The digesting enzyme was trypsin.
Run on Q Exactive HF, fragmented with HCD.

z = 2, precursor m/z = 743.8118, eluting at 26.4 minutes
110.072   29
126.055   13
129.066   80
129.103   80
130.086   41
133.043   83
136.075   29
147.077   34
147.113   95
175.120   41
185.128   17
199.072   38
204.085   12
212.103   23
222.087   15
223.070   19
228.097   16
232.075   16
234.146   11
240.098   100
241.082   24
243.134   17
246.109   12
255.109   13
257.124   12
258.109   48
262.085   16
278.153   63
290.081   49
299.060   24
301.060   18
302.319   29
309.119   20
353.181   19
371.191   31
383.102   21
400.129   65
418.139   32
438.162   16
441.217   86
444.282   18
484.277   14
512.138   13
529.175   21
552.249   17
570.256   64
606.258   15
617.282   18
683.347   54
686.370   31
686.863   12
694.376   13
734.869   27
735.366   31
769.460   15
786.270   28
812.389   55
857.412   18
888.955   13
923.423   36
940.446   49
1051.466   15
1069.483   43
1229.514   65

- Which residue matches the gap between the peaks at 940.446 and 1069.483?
  Between the peaks lies a gap of 129.037, matching glutamate (E), for which the residue mass is 129.043.

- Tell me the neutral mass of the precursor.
  1485.609 Da [(m/z − 1.00728) × 2].

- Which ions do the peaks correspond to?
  {"y1": 147.113, "y2": 278.153, "y3": 441.217, "y4": 570.256, "y5": 683.347, "y6": 812.389, "y7": 940.446, "y8": 1069.483, "y9": 1229.514, "b2": 258.109, "b3": 418.139, "y1-H2O": 129.103, "y1-NH3": 130.086, "y4-H2O": 552.249, "y7-NH3": 923.423, "y9-H2O^2+": 606.258, "b2-H2O": 240.098, "b2-NH3": 241.082, "b3-H2O": 400.129, "b4-H2O": 529.175, "b6-H2O": 786.270, "int. EL": 243.134, "int. C(+57.02)E-CO": 262.085, "int. C(+57.02)E": 290.081, "int. QEL-H2O": 353.181, "int. QEL": 371.191, "immonium C(cam)": 133.043, "immonium Y": 136.075}

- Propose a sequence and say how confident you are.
  EQC(+57.02)EQELEYMK (firm, 99%)

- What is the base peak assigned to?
  m/z 240.098 corresponds to b2-H2O, i.e. the first 2 residues (EQ), charge 1+ after loss of water.